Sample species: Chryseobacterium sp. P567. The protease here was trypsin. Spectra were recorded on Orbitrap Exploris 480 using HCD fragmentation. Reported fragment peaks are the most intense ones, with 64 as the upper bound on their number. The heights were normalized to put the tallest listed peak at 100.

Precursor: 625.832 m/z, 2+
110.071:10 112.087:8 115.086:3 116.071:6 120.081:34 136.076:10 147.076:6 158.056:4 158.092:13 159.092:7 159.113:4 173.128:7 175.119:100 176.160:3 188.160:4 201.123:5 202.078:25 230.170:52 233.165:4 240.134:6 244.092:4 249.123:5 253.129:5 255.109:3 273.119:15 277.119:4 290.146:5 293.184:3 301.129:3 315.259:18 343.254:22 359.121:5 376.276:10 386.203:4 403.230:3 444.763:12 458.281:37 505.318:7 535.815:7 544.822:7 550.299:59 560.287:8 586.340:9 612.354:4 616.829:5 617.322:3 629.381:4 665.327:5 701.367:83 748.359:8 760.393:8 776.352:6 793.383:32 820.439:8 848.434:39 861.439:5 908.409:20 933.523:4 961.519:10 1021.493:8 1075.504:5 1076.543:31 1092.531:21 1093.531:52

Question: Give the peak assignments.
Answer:
- y1, 175.12
- y2, 290.15
- y3, 403.23
- y4, 550.30
- y5, 665.33
- y6, 793.38
- y7, 908.41
- b1, 343.25
- b2, 458.28
- b3, 586.34
- b4, 701.37
- b5, 848.43
- b6, 961.52
- b7, 1076.54
- y1-NH3, 158.09
- y2-NH3, 273.12
- y3-NH3, 386.20
- y6-NH3, 776.35
- a1, 315.26
- a5, 820.44
- a6, 933.52
- prec-H2O(2+), 616.83
- prec-NH3(2+), 617.32
- int(DQ), 244.09
- int(DQD), 359.12
- Imm-R-NH3, 112.09
- Imm-F, 120.08
- whole tag, 230.17

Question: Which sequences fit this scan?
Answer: (tmt)-IDQDFIDR
Probability: 99%
Also possible: none